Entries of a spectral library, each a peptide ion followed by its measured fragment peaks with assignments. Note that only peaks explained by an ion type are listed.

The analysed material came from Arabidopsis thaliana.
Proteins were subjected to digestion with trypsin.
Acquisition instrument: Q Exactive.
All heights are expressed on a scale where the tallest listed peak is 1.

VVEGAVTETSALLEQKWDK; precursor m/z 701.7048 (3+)
x:147.113, height:0.10, label:y1+
x:171.149, height:1.00, label:a2+
x:183.113, height:0.05, label:internal VT-H2O
x:187.071, height:0.19, label:internal EG
x:199.144, height:0.37, label:b2+
x:201.123, height:0.14, label:internal VT
x:203.102, height:0.05, label:internal TE-CO
x:228.135, height:0.08, label:internal GAV
x:229.118, height:0.05, label:internal VE
x:231.098, height:0.14, label:internal TE
x:240.099, height:0.06, label:internal EQ-H2O
x:258.108, height:0.32, label:internal EQ
x:262.141, height:0.13, label:y2+
x:286.141, height:0.12, label:internal VEG
x:329.182, height:0.13, label:internal GAVT
x:357.178, height:0.10, label:internal VEGA
x:448.219, height:0.22, label:y3+
x:576.317, height:0.20, label:y4+
x:687.344, height:0.10, label:y5-NH3+
x:704.374, height:0.13, label:y5+
x:833.418, height:0.25, label:y6+
x:946.501, height:0.28, label:y7+
x:1059.588, height:0.21, label:y8+
x:1130.630, height:0.15, label:y9+
x:1217.652, height:0.24, label:y10+
x:1318.697, height:0.24, label:y11+
x:1447.750, height:0.09, label:y12+
x:1548.789, height:0.25, label:y13+
Posterior probability: 99%